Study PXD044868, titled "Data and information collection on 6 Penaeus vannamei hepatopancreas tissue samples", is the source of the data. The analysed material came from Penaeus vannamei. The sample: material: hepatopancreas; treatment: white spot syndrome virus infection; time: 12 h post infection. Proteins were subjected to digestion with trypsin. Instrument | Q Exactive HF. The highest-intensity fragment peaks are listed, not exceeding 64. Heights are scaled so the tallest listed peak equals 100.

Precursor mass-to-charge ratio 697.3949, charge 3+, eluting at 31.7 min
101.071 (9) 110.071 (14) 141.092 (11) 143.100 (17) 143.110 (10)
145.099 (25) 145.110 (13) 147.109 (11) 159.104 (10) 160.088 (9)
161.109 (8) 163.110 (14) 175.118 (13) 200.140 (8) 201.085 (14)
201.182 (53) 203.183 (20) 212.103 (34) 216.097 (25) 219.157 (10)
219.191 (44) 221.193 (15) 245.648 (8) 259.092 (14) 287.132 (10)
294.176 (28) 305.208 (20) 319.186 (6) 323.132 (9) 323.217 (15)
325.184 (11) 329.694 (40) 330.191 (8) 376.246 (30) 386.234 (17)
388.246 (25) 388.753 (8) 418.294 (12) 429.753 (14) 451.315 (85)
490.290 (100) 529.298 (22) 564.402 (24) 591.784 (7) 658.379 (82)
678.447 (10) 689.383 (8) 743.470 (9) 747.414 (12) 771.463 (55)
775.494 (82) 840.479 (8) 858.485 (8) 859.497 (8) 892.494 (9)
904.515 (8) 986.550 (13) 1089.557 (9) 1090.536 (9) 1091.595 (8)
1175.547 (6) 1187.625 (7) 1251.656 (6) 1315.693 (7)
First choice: [iTRAQ8plex]-ANPAISQAEEPNIK[iTRAQ8plex]
P(correct): 99%
Elemental formula: C77[13C]14H152N24[15N]2O29
Explained intensity: 53%
Bonds covered: 10 of 13
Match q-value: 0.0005
Protein: Calcium-activated chloride channel regulator-1-like protein (A0A7U3TPT3)
Observed mass: 2089.163 Da
Fragment assignments:
ion	m/z
b2	490.290
y1	451.315
b4	658.379
y4	775.494
b5	771.463
int. NP	212.103
b1	376.246
y4++	388.246
int. SQ	216.097
y2	564.402
intact tag	305.208
int. EE	259.092
int. AE	201.085
b7	986.550
int. PNI	325.184
int. SQA	287.132
y3	678.447
a5	743.470
imm(Q)	101.071
b6-H2O	840.479
b6	858.485
b10	1315.693